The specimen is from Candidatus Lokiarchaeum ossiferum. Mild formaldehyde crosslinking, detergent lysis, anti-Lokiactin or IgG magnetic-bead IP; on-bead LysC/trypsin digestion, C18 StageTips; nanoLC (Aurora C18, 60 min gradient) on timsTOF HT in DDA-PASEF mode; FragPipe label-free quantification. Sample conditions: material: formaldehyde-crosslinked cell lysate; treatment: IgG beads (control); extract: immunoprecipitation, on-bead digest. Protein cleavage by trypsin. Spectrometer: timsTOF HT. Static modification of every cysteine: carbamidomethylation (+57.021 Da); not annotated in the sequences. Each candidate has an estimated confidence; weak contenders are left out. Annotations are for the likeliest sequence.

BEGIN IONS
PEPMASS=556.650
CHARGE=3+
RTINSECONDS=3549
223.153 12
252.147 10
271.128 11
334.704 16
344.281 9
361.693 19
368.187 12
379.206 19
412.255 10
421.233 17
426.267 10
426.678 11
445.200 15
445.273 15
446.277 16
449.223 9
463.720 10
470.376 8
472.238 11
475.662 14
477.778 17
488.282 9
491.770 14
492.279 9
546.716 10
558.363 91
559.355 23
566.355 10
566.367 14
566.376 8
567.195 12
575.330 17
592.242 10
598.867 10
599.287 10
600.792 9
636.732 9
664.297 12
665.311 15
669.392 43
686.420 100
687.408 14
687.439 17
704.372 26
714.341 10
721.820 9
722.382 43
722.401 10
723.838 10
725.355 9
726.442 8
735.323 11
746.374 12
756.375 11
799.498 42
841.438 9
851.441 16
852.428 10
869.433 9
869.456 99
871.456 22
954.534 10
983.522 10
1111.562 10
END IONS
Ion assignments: 223.153 a2; 361.693 b6++; 379.206 b3; 426.267 LQIA internal; 445.273 y5; 472.238 QLTE internal; 491.770 b8++; 558.363 y6; 575.330 b5-H2O; 669.392 y7-NH3; 686.420 y7; 704.372 b6-H2O; 722.382 b6; 799.498 y8; 851.441 b7-H2O; 852.428 b7-NH3; 869.456 b7
Putative peptide: IHQLTEFLQIAIGGK, probability 90%
Formula: C77H126N20O21
Calculated mass: 1666.9406 Da
Intensity explained: 52%
Cleavages seen: 6 of 14
Protein: PhzF family phenazine biosynthesis protein (NEF87_003859, A0ABY6HVN8)
Measured neutral mass: 1666.928 Da